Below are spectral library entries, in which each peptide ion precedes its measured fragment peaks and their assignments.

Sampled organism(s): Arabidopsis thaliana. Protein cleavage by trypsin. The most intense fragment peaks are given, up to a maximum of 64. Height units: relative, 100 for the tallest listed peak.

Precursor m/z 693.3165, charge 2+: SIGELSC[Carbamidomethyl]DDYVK
101.006 4
101.071 5
102.055 5 immonium E
104.053 4
105.066 3
110.071 12
113.071 3
120.081 15
129.102 28 y1-H2O+
129.111 3
130.086 9 y1-NH3+
136.076 11 immonium Y
147.113 18 y1+
160.043 11
161.074 5
171.112 4
173.128 98 a2+
175.119 6
176.020 22
178.016 9
178.053 24
187.042 29
187.070 12
187.144 5
189.038 6
189.070 3
194.030 8
199.180 5
201.123 26 b2+
210.005 5
210.025 100
211.009 30
212.021 8
212.041 10
213.087 4
214.036 4
223.413 5
244.092 5
258.145 10 b3+
294.181 10
300.155 4 int(IGE)
359.194 3 a4+
369.178 4 b4-H2O+
373.171 4
387.189 8 b4+
409.246 3 y3+
472.276 6
524.269 5 y4+
558.315 4
573.323 5
639.299 4 y5+
641.188 3
672.393 3
717.426 8
730.417 7
771.457 8
799.326 8 y6+
884.545 4
886.359 28 y7+
993.476 4
999.443 15 y8+
1013.571 7
1127.633 3
1185.509 39 y10+
Probability correct: 99%

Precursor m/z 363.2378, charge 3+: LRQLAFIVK
84.081 10 immonium K-NH3
85.011 15
85.102 4
86.097 100 immonium L/I
92.017 12
97.725 5
101.006 3
103.021 3
114.091 3
115.021 4
115.075 3
120.072 4
120.081 50 immonium F
123.044 9
123.988 6
129.102 20 y1-H2O+
130.086 15 y1-NH3+
134.993 13
147.113 34 y1+
149.023 20
150.988 5
153.004 6
160.043 7
165.048 5
166.965 7
176.019 4
178.053 11
184.976 3
185.165 5
185.631 4
187.107 6
192.015 4
192.998 6
194.030 4
210.025 41
219.113 7 int(AF)
220.926 6
228.171 5 y2-H2O+
233.164 19 int(FI-CO)
233.660 7
242.173 20
244.166 4
246.181 43 y2+
251.046 34
253.166 10 b2-NH3+
261.160 22 int(FI)
270.193 13 b2+
277.691 6
297.063 4
305.095 4
332.197 4 int(LAF)
345.131 13
359.264 14 y3+
370.255 10 a3+
381.224 3 b3-NH3+
398.249 41 b3+
469.288 4 int(RQLA)
483.338 11 a4+
506.333 25 y4+
511.335 30 b4+
554.380 6 a5+
577.368 8 y5+
582.370 15 b5+
729.438 4 b6+
Probability correct: 99%